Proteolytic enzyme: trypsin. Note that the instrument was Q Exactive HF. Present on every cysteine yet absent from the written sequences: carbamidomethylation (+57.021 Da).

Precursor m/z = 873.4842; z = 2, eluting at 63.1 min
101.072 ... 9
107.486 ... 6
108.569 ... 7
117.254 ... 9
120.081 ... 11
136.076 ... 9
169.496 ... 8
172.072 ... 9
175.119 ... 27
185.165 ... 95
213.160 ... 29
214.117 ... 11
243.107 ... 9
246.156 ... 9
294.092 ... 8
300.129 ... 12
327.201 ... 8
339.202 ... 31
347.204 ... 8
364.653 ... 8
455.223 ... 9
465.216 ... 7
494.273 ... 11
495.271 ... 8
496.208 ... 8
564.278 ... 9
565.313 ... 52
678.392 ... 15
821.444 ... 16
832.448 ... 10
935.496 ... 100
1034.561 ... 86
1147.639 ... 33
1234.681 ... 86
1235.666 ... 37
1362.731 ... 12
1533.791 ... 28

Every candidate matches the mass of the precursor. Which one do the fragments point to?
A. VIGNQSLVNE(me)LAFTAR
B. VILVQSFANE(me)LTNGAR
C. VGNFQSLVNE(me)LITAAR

A, peptide VIGNQSLVNE(me)LAFTAR. How many b and y ions does each candidate match? 14 for A, 4 for B and 2 for C.

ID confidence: 90%
Assigned peaks: y8 (935.496), a2 (185.165), y9 (1034.561), y11 (1234.681), y5 (565.313), b12-NH3 (1235.666), y10 (1147.639), b2 (213.160), y14 (1533.791), y1 (175.119), y7 (821.444), y6 (678.392), int(GNQ) (300.129), y12 (1362.731), int(VN) (214.117), y4 (494.273), F immonium (120.081), int(NQ) (243.107), int(GN) (172.072), Q immonium (101.072), y2 (246.156), int(LVN) (327.201), y3 (347.204)